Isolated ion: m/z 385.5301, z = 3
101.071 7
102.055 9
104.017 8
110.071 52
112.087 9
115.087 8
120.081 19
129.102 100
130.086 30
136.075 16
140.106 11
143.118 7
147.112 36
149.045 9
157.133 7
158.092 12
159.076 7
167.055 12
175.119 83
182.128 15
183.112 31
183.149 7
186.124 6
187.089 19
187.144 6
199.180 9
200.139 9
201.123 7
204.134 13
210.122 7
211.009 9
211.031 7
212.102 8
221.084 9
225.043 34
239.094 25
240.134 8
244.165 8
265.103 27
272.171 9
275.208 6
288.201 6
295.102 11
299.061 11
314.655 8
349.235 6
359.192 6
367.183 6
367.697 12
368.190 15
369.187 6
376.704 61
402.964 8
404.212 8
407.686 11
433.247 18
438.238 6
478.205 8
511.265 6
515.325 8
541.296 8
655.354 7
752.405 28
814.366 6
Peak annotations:
y1: 147.11
y2: 204.13
y4: 404.21
y6^2: 314.66
y8: 814.37
y8^2: 407.69
y1-H2O: 129.10
y1-NH3: 130.09
y2-H2O: 186.12
b2-H2O: 210.12
b4-H2O: 438.24
b7-H2O^2: 367.18
a1: 101.07
a2: 200.14
immonium E: 102.06
immonium H: 110.07
Sequences that fit: {"QVIDASHAEGK": "confident"}
Elemental formula: C48H79N15O18
Explained intensity: 32%
Backbone bonds with an ion: 5 of 10

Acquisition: The proteins were cleaved with trypsin. The mass spectrometer used for acquisition was Q Exactive HF.